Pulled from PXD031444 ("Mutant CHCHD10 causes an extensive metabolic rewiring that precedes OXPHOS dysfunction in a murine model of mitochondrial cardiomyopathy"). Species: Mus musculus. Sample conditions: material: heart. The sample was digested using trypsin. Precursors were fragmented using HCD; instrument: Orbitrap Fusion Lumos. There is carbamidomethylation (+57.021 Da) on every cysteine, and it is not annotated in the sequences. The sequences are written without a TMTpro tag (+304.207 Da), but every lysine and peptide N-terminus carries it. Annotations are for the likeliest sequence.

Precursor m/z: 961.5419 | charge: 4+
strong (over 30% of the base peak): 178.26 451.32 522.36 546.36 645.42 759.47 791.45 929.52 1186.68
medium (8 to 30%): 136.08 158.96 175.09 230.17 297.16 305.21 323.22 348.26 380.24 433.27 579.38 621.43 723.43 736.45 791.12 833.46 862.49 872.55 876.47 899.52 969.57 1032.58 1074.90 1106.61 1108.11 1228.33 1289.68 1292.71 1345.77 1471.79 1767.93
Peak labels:
y(1) +K	451.32
y(2) +A	522.36
y(3) +V	621.43
y(4) +D	736.45
y(5) +Y	899.52
y(9)	1345.77
y(15)++	1186.68
y(15)+++	791.45
y(17)++ +PD	1292.71
b(1) +Q	433.27
b(2) +L	546.36
b(3) +V	645.42
b(4) +N	759.47
b(5) +I	872.55
b(6) +C	1032.58
b(10)	1471.79
b(16)+++	833.46
b(22)+++	1074.90
immonium Y	136.08
whole tag	305.21
What it could be:
1. QLVNICINPDPEKRPDIAYVYDVAK, probability 0.99
Theoretical neutral mass: 3842.1222 Da
Mass error: +4.2 ppm
Intensity explained: 61%
Backbone bonds with an ion: 14 of 24
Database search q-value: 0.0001
Species: Mus musculus